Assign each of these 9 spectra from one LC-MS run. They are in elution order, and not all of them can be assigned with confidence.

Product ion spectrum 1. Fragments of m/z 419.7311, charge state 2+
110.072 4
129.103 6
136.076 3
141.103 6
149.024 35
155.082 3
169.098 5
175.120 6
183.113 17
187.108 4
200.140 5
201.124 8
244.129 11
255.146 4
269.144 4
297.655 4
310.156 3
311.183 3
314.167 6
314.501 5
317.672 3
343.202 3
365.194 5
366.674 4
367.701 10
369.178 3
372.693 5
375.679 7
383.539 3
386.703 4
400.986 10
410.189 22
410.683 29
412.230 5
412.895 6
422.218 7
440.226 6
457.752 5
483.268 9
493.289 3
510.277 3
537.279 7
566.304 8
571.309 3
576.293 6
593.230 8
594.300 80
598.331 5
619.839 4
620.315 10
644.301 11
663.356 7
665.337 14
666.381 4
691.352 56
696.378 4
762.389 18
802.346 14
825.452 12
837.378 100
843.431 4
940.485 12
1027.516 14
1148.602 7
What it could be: unknown

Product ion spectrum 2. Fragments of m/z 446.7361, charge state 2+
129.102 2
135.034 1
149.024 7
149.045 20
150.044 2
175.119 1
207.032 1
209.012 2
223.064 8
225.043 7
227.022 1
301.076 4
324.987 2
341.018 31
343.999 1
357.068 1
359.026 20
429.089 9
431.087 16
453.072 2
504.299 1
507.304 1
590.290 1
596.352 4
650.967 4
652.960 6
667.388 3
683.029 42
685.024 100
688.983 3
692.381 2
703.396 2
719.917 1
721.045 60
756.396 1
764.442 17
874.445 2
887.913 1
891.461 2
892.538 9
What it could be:
* EAGGAFGKR (prob. 25%)
Fragment assignments: y1 (175.119) | y4 (507.304) | y7 (692.381)

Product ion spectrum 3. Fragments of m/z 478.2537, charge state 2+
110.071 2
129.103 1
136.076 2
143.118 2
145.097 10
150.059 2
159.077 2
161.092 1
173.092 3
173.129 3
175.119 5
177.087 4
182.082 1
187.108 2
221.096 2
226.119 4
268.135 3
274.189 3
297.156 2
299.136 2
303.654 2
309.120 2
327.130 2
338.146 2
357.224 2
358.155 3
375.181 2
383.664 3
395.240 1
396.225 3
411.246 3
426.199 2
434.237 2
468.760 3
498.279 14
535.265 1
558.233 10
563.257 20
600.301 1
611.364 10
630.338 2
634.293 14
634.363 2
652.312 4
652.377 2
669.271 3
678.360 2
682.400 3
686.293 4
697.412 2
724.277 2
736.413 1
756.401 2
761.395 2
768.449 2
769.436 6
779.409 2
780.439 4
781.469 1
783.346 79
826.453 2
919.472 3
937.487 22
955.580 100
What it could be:
* EGSALSHVR (prob. 90%)
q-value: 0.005
Fragment assignments: imm H (110.071) | a2 (159.077) | y1 (175.119) | y2 (274.189) | b4-H2O (327.130) | y3 (411.246) | y4 (498.279) | y5 (611.364) | y6 (682.400) | y7 (769.436) | y8 (826.453)
Likely co-fragmented peptide: TAPQAEHAM [z=2] - y1 (150.059) | b2 (173.092) | y2 (221.096) | y3 (358.155) | y5 (558.233) | y6 (686.293) | y7 (783.346)

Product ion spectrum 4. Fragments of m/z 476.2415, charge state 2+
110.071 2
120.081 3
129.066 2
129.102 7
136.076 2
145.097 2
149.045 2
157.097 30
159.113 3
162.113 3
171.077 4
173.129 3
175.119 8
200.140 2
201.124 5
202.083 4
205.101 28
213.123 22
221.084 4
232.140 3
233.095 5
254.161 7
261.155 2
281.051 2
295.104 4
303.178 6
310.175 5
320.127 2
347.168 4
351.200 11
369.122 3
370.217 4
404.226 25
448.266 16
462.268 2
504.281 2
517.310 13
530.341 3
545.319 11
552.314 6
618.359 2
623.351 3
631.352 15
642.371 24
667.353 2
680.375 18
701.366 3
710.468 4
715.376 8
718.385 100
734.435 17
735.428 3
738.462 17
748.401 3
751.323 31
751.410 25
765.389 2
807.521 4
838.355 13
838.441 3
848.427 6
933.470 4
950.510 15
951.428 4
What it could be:
* SVVMMTAGR (prob. 70%)
Fragment assignments: a2 (159.113) | y1 (175.119) | y2 (232.140) | y3 (303.178) | y4 (404.226)

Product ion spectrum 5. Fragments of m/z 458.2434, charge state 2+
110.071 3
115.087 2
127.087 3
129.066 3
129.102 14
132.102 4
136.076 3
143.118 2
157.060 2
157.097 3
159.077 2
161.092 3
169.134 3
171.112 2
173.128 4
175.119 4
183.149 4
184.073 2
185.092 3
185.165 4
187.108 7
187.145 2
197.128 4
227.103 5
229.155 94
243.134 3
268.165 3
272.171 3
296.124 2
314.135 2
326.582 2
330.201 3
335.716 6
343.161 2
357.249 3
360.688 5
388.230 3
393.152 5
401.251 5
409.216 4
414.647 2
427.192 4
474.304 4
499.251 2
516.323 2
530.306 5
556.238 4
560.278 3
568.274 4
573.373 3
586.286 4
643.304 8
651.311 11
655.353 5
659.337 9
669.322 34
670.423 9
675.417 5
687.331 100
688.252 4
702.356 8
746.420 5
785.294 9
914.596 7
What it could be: unassigned

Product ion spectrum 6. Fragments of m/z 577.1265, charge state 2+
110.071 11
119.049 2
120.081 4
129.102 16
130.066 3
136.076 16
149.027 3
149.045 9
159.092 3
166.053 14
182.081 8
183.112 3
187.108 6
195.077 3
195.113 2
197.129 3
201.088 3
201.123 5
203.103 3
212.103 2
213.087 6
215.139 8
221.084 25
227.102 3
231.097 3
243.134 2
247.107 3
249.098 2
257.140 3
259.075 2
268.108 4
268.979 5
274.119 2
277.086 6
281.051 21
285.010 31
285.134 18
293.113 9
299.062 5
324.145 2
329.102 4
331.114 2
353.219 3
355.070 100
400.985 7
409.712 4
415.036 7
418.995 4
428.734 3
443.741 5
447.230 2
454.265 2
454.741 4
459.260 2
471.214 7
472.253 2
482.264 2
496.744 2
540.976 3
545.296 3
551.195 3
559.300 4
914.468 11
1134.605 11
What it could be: unassigned

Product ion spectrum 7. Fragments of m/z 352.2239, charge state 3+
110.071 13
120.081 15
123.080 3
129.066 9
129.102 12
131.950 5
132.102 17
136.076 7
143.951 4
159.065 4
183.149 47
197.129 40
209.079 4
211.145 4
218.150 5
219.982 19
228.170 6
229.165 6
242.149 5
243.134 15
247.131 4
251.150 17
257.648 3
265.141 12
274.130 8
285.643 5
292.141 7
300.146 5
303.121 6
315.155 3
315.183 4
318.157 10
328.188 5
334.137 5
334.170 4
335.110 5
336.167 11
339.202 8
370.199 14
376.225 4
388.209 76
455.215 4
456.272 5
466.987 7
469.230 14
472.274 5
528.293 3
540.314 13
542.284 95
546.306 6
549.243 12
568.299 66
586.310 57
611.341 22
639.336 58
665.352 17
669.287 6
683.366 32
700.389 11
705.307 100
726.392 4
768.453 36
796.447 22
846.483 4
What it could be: none found

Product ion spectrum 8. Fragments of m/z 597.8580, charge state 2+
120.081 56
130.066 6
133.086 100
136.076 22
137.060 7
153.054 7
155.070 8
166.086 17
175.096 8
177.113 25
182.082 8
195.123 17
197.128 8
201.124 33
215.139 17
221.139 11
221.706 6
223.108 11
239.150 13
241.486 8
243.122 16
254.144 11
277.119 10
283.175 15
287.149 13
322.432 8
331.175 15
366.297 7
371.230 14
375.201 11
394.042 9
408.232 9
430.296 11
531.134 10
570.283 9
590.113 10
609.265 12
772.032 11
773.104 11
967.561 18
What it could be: unknown

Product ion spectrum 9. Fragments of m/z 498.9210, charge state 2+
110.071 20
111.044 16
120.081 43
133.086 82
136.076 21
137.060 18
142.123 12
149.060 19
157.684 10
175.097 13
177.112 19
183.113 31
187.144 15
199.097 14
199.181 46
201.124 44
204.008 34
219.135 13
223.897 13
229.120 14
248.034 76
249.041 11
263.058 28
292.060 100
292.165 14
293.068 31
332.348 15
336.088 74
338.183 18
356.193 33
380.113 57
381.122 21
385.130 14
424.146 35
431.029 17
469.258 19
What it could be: unassigned

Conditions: Species of origin: Homo sapiens. Experimental condition: material: primary tumor tissue (colon); clinical group: colorectal adenocarcinoma; extract: HLA class I peptides (W6/32 immunoprecipitation). Which protease was used? None; the peptides were measured undigested. Instrument used: Orbitrap Ascend.